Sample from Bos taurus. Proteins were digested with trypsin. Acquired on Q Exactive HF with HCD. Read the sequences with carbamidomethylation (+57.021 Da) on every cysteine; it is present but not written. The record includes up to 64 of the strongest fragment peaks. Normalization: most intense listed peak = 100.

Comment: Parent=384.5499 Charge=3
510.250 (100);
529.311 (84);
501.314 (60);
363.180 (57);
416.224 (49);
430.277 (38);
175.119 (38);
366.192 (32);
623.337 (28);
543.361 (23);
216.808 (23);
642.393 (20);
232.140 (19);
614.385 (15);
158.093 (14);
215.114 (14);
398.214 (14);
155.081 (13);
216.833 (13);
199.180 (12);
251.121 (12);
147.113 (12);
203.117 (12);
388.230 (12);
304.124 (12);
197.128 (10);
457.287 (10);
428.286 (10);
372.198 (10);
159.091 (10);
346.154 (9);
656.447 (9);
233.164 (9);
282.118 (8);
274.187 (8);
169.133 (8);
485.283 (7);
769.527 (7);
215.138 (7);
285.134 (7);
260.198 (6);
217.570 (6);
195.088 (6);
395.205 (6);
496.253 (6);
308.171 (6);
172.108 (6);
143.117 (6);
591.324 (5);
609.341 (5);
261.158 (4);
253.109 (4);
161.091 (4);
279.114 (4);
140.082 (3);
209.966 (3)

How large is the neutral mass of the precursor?
The expression (m/z − 1.00728) × 3 evaluates to 1150.628 Da.

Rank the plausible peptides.
RTGTILFMGR (confident, 99%)

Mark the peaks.
* 510.25 = y4
* 529.31 = b5
* 501.31 = a5
* 363.18 = y3
* 416.22 = b4
* 175.12 = y1
* 623.34 = y5
* 642.39 = b6
* 232.14 = y2
* 158.09 = b3^2
* 215.11 = y2-NH3
* 398.21 = b4-H2O
* 251.12 = FM-CO internal
* 388.23 = a4
* 197.13 = TI-H2O internal
* 346.15 = y3-NH3
* 233.16 = LF-CO internal
* 215.14 = TI internal
* 261.16 = LF internal
* 279.11 = FM internal

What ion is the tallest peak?
The peak at m/z 510.250 comes from y4, that is, the last 4 residues (FMGR), charge 1+.

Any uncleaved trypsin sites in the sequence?
1 skipped, after R1.